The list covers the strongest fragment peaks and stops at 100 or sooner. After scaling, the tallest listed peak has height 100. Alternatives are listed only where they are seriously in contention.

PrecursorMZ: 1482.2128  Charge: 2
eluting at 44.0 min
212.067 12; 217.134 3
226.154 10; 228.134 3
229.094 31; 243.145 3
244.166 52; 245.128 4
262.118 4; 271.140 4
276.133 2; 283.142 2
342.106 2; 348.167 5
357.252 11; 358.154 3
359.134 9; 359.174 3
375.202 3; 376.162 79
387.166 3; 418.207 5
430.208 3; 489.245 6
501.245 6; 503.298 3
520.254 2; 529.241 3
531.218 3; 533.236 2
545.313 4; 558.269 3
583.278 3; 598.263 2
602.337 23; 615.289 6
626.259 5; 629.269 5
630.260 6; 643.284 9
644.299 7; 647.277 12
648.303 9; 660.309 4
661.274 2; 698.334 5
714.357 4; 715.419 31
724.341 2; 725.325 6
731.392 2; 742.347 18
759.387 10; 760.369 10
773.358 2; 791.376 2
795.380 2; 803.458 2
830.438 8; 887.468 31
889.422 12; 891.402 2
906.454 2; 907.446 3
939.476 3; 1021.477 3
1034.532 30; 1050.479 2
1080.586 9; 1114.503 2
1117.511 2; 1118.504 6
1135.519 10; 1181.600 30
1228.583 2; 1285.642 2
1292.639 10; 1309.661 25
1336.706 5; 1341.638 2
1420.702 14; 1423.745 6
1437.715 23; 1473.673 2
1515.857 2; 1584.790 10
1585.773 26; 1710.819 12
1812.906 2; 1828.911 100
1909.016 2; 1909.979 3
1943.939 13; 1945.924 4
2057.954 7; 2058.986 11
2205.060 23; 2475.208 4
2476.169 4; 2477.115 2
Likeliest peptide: NNFIGGGVFNDPFFQQFFGDLGGMIPK [secure]
Chemical formula: C140H195N33O37S; Precursor mass error: -0.1 ppm; Share of listed intensity explained: 77%; Bonds covered: 21 of 26; Neutral mass: 2962.411 Da; Stretches of unproven order: P12-F13, P26-K27
Interpreted peaks:
mz,ion
244.166,y2
357.252,y3
545.313,y5
602.337,y6
715.419,y7
830.438,y8
887.468,y9
1034.532,y10
1181.600,y11
1309.661,y12
1437.715,y13
1584.790,y14
1828.911,y16
1943.939,y17
2057.954,y18
2205.060,y19
2475.208,y23
229.094,b2
376.162,b3
489.245,b4
660.309,b7
759.387,b8
906.454,b9
1135.519,b11
2476.169,b23
226.154,y2-H2O
1292.639,y12-NH3
1420.702,y13-NH3
1285.642,y24-H2O++
212.067,b2-NH3
358.154,b3-H2O
359.134,b3-NH3
529.241,b5-NH3
643.284,b7-NH3
742.347,b8-NH3
889.422,b9-NH3
1117.511,b11-H2O
1118.504,b11-NH3
2058.986,b18-H2O
348.167,a3
217.134,int. PF-CO
228.134,int. IGG
245.128,int. PF
262.118,int. NF
271.140,int. GGGV
276.133,int. FQ
359.174,int. LGGM
375.202,int. NFI
418.207,int. GVFN
520.254,int. PFFQ
795.380,int. PFFQQF

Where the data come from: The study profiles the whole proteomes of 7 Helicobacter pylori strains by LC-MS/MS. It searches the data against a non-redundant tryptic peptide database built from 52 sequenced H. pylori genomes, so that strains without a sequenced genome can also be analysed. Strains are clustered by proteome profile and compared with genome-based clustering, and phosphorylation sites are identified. Proteolysis was carried out with trypsin.